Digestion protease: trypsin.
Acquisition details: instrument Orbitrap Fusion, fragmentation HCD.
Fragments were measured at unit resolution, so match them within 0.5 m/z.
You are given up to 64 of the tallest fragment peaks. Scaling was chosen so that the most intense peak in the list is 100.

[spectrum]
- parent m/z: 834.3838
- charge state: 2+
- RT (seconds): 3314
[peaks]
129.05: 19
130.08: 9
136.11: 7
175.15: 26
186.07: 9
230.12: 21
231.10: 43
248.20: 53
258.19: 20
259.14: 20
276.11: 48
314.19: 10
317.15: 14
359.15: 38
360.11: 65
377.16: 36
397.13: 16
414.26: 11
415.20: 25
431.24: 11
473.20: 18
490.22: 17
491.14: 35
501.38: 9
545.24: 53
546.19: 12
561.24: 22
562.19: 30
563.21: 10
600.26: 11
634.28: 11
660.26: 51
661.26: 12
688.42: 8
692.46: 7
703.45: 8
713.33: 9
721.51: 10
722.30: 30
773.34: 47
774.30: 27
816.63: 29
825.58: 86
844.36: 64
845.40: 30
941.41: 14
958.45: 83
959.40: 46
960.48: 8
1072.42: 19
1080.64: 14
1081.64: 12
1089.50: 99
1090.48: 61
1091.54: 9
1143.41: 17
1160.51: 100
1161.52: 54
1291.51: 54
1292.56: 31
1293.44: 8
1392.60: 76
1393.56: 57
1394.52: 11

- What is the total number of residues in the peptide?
  Residue count: 15.

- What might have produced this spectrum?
  QFTMAMNALDNNAAR
Assignment confidence: 99%

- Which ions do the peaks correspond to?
  175.15 y1
317.15 y3
431.24 y4
545.24 y5
660.26 y6
773.34 y7
844.36 y8
958.45 y9
1089.50 y10
1160.51 y11
1291.51 y12
1392.60 y13
276.11 b2
377.16 b3
941.41 y9-NH3
1072.42 y10-NH3
1143.41 y11-NH3
258.19 b2-H2O
259.14 b2-NH3
359.15 b3-H2O
360.11 b3-NH3
490.22 b4-H2O
491.14 b4-NH3
561.24 b5-H2O
562.19 b5-NH3
692.46 b6-H2O
248.20 a2
825.58 prec-H2O++
546.19 y5 iso1
563.21 b5-NH3 iso1
661.26 y6 iso1
774.30 y7 iso1
845.40 y8 iso1
959.40 y9 iso1
1090.48 y10 iso1
1161.52 y11 iso1
1292.56 y12 iso1
1393.56 y13 iso1

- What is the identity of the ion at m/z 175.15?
  The ion observed at m/z 175.15 is y1. It represents the last residue (R), charge 1+.